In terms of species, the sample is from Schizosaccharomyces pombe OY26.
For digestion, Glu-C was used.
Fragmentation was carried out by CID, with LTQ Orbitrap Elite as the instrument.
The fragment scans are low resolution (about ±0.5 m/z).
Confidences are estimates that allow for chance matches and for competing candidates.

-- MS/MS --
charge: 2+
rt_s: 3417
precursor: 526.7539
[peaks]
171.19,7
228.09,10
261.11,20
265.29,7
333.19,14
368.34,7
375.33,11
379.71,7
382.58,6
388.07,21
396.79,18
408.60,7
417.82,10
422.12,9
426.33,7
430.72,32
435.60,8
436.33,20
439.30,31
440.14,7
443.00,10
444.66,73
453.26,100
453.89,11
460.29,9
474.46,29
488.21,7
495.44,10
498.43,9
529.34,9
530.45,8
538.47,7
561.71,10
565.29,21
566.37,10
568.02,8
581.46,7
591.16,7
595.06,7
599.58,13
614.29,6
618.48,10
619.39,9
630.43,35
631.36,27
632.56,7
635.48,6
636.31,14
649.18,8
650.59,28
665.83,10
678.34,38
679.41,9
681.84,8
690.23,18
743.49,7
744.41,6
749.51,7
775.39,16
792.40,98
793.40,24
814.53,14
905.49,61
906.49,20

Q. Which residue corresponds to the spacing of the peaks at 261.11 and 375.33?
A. A residue mass of 114.04, that of asparagine (N), matches the observed gap of 114.22.

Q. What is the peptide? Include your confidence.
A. THNPDLNIE
Estimated confidence: 99%

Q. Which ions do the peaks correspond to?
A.
b8(2+) 453.26
b7 792.40
b8 905.49
b6 678.34
b7 isotope 793.40
b5 565.29
y2 261.11
b8 isotope 906.49
b7-NH3 775.39
y7 814.53
y3 375.33
b5 isotope 566.37
b6 isotope 679.41
y4 488.21

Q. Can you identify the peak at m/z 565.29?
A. Ion b5 is the peak at m/z 565.29: the first 5 residues (THNPD), charge 1+.